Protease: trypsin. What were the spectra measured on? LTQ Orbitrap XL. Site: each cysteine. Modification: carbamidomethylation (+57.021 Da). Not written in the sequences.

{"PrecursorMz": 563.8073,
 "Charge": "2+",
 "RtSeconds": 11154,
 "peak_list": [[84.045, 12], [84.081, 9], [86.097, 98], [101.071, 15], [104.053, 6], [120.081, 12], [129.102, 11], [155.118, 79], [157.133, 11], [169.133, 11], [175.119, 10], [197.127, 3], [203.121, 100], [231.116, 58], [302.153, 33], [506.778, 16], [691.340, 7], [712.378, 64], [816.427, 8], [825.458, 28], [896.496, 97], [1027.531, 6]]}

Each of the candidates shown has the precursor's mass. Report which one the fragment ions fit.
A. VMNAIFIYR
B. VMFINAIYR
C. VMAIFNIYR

C: VMAIFNIYR.

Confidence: high, 99%
Fragment ions:
a2+ 203.121
L/I immonium 86.097
y7+ 896.496
y5+ 712.378
b2+ 231.116
b3+ 302.153
y6+ 825.458
F immonium 120.081
y1+ 175.119
y8+ 1027.531
M immonium 104.053